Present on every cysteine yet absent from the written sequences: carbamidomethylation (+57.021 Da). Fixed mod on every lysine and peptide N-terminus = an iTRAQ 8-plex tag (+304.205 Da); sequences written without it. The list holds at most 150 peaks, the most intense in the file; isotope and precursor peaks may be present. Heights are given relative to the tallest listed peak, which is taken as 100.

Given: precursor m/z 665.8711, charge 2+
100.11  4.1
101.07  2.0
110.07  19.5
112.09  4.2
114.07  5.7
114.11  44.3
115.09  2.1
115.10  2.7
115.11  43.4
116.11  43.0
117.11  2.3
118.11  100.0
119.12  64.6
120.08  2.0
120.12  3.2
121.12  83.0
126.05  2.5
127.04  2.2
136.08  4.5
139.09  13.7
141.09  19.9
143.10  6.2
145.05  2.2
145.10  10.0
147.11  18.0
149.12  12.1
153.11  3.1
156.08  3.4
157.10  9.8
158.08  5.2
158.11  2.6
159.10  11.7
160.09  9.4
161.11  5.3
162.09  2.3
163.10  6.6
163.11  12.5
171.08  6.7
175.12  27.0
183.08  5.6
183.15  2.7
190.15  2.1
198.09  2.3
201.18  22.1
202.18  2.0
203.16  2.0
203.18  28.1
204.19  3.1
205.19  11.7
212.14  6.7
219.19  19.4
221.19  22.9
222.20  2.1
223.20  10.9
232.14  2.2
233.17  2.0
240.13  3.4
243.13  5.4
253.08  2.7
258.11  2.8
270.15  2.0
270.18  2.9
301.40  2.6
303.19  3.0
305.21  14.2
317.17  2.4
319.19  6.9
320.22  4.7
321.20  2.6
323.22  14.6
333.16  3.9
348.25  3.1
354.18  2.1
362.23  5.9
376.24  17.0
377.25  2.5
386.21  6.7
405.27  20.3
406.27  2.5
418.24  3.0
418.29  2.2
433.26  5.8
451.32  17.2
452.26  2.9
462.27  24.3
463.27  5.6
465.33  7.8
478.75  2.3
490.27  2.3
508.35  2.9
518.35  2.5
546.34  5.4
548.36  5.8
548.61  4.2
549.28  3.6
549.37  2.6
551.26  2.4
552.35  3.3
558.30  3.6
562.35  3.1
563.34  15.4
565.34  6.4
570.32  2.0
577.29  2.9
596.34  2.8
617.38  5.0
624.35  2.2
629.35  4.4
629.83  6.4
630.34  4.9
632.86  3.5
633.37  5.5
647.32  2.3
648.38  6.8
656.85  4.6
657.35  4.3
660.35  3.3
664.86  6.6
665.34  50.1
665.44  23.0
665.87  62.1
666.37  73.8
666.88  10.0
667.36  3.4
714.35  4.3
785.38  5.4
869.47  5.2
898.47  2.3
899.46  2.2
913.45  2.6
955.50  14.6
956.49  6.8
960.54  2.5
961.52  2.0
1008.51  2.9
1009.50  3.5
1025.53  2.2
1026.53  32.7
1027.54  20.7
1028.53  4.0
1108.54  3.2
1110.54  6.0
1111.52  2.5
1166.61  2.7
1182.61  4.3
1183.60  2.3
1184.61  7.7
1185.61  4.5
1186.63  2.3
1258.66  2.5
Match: AGLAHDSSIR, probability 0.99
Molecular formula: C49[13C]7H95N18[15N]O18; Theoretical neutral mass: 1329.7308 Da; Explained intensity: 50%; Bonds covered: 8 of 9; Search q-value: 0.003
Peak assignments:
- 110.07: imm. H
- 112.09: imm. R-NH3
- 114.11: tag reporter
- 115.11: tag reporter
- 116.11: tag reporter
- 117.11: tag reporter
- 118.11: tag reporter
- 119.12: tag reporter
- 120.12: tag reporter
- 121.12: tag reporter
- 175.12: y1
- 305.21: cleaved tag
- 348.25: a1
- 376.24: b1
- 377.25: b1+i
- 405.27: a2
- 406.27: a2+i
- 433.26: b2
- 462.27: y4
- 463.27: y4+i
- 478.75: b7²⁺
- 518.35: a3
- 546.34: b3
- 577.29: y5
- 617.38: b4
- 665.87: prec²⁺
- 666.37: prec²⁺+i
- 666.88: prec²⁺+2i
- 714.35: y6
- 785.38: y7
- 869.47: b6
- 898.47: y8
- 899.46: y8+i
- 955.50: y9
- 956.49: y9+i
- 1025.53: b8-H2O

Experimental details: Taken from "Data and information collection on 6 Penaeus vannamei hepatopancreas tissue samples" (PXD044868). The sample was obtained from Penaeus vannamei. The sample: material: hepatopancreas; treatment: white spot syndrome virus infection; time: 12 h post infection. Proteins were cut into peptides with trypsin. Instrument = Q Exactive HF.